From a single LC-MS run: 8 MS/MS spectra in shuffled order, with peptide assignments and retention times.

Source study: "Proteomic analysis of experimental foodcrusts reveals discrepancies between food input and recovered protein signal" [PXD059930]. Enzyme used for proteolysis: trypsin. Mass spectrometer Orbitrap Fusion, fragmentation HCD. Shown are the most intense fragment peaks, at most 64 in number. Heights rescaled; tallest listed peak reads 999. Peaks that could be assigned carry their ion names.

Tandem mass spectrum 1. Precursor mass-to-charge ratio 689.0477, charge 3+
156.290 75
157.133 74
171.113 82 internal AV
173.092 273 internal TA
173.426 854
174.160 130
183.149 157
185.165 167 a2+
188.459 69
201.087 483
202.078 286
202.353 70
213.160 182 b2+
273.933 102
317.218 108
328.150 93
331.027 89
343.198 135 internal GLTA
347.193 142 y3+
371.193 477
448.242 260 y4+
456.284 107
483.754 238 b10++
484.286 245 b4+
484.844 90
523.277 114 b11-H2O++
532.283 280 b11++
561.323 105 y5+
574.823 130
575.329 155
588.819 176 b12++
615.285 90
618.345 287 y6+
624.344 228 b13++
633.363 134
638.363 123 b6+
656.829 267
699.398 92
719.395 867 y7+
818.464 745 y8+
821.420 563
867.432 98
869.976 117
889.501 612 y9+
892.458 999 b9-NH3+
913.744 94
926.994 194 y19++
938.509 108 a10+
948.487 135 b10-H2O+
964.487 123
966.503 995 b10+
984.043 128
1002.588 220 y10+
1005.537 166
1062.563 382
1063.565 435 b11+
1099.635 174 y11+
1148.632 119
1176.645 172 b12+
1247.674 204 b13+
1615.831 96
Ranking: {"VLDRPGPSSGPLAVTGLTAEK": "secure"}
Further peaks fit a co-eluting peptide: AEIGIAMGSGTAVAK, 2+, precursor 688.37. Ions: 201.09 is b2+; 317.22 is y3+; 371.19 is b4+; 821.42 is y9+; 1005.54 is y11+; 1062.56 is y12+
Retention time: 34.3 min

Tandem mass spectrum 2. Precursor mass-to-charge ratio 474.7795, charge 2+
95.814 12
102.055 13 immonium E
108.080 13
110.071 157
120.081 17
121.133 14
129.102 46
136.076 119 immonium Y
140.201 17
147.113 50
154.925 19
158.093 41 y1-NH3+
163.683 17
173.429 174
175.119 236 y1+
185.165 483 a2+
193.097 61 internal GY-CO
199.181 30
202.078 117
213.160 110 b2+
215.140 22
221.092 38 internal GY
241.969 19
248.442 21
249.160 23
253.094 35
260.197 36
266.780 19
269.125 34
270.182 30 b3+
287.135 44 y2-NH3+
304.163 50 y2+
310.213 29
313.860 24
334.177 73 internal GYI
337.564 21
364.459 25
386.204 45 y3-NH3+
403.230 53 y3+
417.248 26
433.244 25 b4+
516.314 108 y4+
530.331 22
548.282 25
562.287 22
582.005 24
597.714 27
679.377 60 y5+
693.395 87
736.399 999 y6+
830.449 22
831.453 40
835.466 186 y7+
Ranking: {"IVGYIVER": "secure"}
Retention time: 31.8 min

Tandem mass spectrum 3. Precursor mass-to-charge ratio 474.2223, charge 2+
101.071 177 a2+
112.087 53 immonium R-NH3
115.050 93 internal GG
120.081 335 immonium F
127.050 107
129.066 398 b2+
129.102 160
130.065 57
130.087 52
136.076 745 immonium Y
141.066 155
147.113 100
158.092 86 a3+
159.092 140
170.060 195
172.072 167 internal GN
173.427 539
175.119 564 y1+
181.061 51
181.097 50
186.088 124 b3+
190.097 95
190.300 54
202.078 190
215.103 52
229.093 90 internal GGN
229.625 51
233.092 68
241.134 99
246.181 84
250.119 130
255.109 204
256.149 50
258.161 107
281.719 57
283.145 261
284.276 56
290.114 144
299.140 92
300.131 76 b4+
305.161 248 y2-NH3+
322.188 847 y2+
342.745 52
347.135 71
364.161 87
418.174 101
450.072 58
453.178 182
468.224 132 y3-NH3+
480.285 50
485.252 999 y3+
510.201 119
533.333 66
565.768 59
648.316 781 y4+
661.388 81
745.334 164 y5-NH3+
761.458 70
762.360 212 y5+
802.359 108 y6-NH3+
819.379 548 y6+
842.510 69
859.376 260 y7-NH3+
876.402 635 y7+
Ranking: {"AGGNYYFR": "secure"}
Retention time: 30.5 min

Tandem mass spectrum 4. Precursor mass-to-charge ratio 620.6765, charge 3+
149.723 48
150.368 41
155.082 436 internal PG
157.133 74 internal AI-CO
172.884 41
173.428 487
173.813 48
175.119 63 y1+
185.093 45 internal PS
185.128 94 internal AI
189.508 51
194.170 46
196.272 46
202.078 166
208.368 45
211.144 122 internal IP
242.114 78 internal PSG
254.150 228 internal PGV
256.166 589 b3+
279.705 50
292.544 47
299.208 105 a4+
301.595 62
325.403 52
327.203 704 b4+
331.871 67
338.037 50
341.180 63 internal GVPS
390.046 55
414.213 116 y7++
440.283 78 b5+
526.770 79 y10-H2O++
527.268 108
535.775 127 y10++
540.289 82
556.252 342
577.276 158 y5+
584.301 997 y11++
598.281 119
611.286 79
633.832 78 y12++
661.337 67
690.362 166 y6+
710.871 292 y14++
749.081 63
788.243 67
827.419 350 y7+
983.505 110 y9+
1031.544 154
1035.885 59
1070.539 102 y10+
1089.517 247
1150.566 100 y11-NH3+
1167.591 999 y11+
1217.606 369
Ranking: {"AAIAIPGVPSGVHLMEAAR": "secure"}
Retention time: 40.0 min

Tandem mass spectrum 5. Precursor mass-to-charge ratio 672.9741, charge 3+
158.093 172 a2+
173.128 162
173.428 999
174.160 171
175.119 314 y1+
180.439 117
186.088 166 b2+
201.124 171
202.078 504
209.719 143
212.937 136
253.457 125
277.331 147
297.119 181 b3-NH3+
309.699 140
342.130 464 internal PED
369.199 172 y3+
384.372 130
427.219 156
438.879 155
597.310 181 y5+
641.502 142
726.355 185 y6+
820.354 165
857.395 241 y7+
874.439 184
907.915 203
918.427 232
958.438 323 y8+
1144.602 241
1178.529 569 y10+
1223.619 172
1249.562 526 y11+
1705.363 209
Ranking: {"NAQPEDIAGYTMEVEGHR": "secure"}
Retention time: 34.4 min

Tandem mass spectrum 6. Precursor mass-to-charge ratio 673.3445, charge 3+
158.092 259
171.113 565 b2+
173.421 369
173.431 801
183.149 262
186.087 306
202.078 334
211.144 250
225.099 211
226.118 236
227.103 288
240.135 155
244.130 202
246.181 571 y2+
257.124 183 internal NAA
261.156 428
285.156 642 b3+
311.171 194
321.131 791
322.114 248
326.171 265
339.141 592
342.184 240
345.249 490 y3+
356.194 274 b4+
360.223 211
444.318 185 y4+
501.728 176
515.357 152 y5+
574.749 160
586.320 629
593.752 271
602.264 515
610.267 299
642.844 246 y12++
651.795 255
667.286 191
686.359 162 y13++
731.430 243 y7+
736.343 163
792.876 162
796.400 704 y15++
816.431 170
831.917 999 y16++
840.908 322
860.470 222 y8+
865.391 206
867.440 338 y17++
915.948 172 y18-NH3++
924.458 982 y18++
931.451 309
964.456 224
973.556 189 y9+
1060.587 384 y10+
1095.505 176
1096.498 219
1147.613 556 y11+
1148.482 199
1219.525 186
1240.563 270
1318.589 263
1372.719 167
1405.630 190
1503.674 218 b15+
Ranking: {"AVNAAGYSHSSLESEAVVVK": "secure"}
Further peaks fit a co-eluting peptide: SNHPIMVDGHDVMPEVNK, 3+, precursor 673.65. Ions: 261.16 is y2+; 339.14 is b3+; 360.22 is y3+; 586.32 is y5+; 816.43 is y7+; 931.45 is y8+; 1240.56 is y11+
Retention time: 30.8 min

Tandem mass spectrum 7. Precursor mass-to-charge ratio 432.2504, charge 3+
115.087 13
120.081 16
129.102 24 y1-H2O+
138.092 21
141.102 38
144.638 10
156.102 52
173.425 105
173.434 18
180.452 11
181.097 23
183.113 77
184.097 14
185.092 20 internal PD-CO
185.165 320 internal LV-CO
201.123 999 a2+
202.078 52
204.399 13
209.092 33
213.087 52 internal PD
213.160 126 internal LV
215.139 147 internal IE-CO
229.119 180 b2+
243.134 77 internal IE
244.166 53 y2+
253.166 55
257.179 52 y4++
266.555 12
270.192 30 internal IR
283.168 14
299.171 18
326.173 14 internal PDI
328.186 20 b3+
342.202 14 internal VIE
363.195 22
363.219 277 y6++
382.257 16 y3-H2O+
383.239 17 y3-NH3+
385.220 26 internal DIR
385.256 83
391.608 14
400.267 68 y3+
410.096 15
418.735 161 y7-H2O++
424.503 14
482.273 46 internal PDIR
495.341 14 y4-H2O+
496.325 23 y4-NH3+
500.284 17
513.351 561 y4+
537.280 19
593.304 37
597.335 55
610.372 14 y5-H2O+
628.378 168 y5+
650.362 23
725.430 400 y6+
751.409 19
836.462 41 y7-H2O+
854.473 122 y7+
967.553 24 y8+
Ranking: {"DLVIEPDIRPK": "secure"}
Retention time: 33.8 min

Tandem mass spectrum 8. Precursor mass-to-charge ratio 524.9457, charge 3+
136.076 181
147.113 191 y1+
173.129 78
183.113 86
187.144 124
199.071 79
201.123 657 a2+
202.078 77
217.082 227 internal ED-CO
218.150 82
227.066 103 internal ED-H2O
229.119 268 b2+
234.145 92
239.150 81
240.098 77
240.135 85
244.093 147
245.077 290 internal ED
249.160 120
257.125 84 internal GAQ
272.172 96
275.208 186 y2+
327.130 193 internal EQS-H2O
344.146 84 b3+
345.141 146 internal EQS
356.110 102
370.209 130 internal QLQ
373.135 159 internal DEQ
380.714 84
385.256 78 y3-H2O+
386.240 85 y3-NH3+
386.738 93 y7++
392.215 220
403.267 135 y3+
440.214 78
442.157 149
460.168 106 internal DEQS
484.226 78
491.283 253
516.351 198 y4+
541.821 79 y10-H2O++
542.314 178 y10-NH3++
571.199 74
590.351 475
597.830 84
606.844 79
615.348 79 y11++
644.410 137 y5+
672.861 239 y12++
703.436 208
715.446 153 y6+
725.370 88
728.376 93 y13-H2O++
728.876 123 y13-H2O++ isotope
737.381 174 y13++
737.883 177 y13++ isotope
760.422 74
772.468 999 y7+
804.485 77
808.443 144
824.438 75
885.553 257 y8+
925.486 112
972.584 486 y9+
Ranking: {"VEDEQSLGAQLQKK": "secure"}
Retention time: 29.4 min